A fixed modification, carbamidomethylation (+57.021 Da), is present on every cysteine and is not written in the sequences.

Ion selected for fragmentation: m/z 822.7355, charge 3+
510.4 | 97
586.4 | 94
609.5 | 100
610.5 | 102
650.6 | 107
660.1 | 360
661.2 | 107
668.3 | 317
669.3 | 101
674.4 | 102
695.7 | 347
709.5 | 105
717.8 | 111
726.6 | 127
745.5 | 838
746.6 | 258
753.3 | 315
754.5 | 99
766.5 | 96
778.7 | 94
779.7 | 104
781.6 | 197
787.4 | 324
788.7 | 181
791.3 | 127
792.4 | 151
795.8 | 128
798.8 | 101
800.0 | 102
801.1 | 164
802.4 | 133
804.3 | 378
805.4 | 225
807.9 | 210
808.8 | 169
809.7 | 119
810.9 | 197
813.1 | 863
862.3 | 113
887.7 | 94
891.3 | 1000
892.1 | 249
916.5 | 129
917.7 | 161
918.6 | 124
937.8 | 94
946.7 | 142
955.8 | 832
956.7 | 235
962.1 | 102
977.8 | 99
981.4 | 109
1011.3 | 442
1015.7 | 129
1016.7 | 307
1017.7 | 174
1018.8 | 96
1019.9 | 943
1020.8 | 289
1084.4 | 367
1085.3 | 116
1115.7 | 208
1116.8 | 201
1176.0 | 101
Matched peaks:
y7	745.5
y10	1015.7
y11++	586.4
y12++	660.1
y13++	695.7
y14++	753.3
y16++	891.3
y17++	955.8
y18++	1019.9
y19++	1084.4
b12++	726.6
b6-H2O	668.3
b6-H2O isotope	669.3
y7 isotope	746.6
Top hit: EGLEQEFEDAFRQAAPIISGMK (99%)
Elemental formula: C108H168N28O36S
Calculated mass: 2465.1897 Da
Intensity explained: 41%
Cleavages seen: 10 of 21
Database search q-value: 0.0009
Taxon: Bacillus subtilis
Observed mass: 2465.185 Da
Residues the ladder does not order: E1-L3, F7-E8, Q13-A15, P16-K22

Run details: The origin of the sample is Bacillus subtilis subsp. subtilis str. 168. Conditions of this sample: strain: 168 trp+; material: cells (intracellular proteins); extract: Lys-C digest; method: LTQ Orbitrap Elite, CID. MS/MS fragmentation: CID. Expect fragment mass errors of up to 0.5 m/z.